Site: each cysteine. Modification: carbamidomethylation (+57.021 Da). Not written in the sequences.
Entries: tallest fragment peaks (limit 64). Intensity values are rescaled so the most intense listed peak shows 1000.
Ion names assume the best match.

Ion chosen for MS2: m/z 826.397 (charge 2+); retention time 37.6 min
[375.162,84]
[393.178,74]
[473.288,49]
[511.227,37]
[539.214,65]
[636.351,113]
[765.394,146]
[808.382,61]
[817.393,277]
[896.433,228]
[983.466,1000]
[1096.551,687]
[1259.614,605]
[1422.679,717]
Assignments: 473.288: y4, 636.351: y5 +Y, 765.394: y6 +E, 896.433: y7 +M, 983.466: y8 +S, 1096.551: y9 +L, 1259.614: y10 +Y, 1422.679: y11 +Y, 393.178: b3 +QTY, 539.214: b4-NH3, 817.393: prec-H2O++
Best candidate: QTYYLSMEYLQGR [0.99]
Modified residues: none
Theoretical neutral mass: 1650.7712 Da
Observed mass: 1650.779 Da
Order taken from the database: Q1-T2, L10-R13

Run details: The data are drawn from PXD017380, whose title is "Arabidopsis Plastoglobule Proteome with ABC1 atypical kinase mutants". Source organism: Arabidopsis thaliana. Conditions of this sample: strain: Col-0; time: 2.5 weeks growth; medium: soil, 16 hour photoperiod. Proteins were proteolysed with trypsin. Data were collected on Q Exactive.